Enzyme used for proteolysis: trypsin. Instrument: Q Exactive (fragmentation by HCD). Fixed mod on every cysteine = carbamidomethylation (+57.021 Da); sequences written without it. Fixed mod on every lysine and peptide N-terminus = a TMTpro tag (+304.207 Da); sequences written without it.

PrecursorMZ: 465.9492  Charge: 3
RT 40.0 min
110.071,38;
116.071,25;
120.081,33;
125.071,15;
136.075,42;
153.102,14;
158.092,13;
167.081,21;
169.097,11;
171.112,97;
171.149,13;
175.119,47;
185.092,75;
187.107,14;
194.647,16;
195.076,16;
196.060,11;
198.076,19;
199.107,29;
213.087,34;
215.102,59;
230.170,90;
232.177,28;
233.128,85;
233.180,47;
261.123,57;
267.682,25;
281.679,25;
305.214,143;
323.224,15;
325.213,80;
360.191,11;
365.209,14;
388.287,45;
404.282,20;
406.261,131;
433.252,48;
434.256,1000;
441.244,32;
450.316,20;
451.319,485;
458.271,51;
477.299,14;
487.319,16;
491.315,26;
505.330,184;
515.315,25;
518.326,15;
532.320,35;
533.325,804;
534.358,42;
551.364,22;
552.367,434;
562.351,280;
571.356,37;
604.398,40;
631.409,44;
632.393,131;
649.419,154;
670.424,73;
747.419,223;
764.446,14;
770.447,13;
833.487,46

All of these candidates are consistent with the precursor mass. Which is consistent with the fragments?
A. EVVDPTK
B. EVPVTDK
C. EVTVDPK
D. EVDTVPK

A
The b and y ions that match come to 9 for A, 3 for B, 3 for C and 3 for D.

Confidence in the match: 0.99
Identified fragments:
m/z 171.112: internal PT-CO
m/z 185.092: internal DP-CO
m/z 187.107: internal VD-CO
m/z 199.107: internal PT
m/z 213.087: internal DP
m/z 215.102: internal VD
m/z 267.682: y2-H2O(2+)
m/z 305.214: tag ion
m/z 325.213: y3(2+)
m/z 406.261: a1
m/z 434.256: b1
m/z 451.319: y1
m/z 505.330: a2
m/z 515.315: b2-H2O
m/z 533.325: b2
m/z 534.358: y2-H2O
m/z 552.367: y2
m/z 604.398: a3
m/z 631.409: y3-H2O
m/z 632.393: b3
m/z 649.419: y3
m/z 747.419: b4
m/z 764.446: y4